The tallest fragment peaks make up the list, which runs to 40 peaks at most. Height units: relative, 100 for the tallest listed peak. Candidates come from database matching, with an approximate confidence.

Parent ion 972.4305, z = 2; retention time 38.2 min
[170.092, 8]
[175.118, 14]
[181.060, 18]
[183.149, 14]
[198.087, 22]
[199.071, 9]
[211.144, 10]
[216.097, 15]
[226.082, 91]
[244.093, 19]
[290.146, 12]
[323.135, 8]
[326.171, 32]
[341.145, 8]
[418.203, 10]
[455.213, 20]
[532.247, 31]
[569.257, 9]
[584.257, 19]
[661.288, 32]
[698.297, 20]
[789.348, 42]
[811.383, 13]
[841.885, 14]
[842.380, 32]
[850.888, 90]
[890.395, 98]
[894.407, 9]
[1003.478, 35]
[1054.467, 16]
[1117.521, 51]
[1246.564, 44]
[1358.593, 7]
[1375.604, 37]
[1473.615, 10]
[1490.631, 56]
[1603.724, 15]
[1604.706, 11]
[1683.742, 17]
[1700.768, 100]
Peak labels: 175.118 = y1; 290.146 = y2; 418.203 = y3; 532.247 = y4; 661.288 = y5; 789.348 = y6; 890.395 = y7; 1003.478 = y8; 1117.521 = y9; 1246.564 = y10; 1375.604 = y11; 1490.631 = y12; 1603.724 = y13; 1700.768 = y14; 850.888 = y14 2+; 894.407 = y15 2+; 244.093 = b2; 341.145 = b3; 569.257 = b5; 698.297 = b6; 1054.467 = b9; 1473.615 = y12-NH3; 1683.742 = y14-NH3; 841.885 = y14-H2O 2+; 842.380 = y14-NH3 2+; 226.082 = b2-H2O; 323.135 = b3-H2O; 216.097 = a2; 183.149 = internal PL-CO; 211.144 = internal PL; 326.171 = internal PLD; 455.213 = internal PLDE; 584.257 = internal PLDEE
Best match: [Acetyl]-NSPLDEENLTQENQDR (99%)
Elemental formula: C77H122N24O35
Stretches of unproven order: none

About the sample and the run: Species: Homo sapiens. Spectra were acquired by HCD fragmentation.